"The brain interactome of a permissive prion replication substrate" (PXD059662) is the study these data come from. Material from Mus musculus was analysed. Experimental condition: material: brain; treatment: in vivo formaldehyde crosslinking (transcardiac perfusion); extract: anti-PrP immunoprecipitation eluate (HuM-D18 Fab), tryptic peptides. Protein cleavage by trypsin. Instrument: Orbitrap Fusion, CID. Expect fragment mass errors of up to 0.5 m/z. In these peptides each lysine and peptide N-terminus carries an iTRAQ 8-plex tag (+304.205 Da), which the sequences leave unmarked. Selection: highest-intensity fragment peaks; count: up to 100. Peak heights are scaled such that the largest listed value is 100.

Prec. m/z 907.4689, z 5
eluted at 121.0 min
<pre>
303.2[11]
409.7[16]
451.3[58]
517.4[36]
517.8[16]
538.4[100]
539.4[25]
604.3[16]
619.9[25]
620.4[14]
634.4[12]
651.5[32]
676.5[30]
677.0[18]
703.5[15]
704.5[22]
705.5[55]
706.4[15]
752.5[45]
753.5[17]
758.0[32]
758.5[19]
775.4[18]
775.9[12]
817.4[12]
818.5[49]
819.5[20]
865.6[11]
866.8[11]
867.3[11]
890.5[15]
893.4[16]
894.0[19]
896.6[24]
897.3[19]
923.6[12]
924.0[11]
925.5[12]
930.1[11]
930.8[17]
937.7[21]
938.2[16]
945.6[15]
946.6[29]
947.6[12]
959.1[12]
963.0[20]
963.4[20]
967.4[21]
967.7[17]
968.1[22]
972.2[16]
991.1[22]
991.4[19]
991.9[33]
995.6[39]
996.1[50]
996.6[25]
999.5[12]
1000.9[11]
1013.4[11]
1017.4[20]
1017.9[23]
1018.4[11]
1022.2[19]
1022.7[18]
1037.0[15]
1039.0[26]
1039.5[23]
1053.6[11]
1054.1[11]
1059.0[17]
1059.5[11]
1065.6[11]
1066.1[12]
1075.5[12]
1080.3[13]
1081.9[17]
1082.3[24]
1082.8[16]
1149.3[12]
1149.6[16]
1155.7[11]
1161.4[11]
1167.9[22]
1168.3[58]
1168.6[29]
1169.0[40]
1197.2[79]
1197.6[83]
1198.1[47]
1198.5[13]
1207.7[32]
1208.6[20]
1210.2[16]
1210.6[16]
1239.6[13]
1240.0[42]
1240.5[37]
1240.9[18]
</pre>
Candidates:
  VDN(deam)ALQSGNSQESVTEQDSKDSTYSLSSTLTLSK | tentative
  VDNALQSGNSQESVTEQDSKDSTYSLSSTLTLSK picked at isotope +1 | speculative
  VDNALQ(deam)SGNSQESVTEQDSKDSTYSLSSTLTLSK | speculative
  VDNALQSGN(deam)SQESVTEQDSKDSTYSLSSTLTLSK | speculative
Fragment matches, taking the likeliest candidate:
m/z 538.4: y2
m/z 451.3: y1
m/z 705.5: b4
m/z 996.1: y22 3+
m/z 818.5: b5
m/z 752.5: y4
m/z 651.5: y3
m/z 946.6: b6
m/z 539.4: y2 isotope
m/z 819.5: b5 isotope
m/z 753.5: y4 isotope
m/z 706.4: b4 isotope
m/z 634.4: b3
m/z 947.6: b6 isotope
m/z 1053.6: y7
m/z 865.6: y5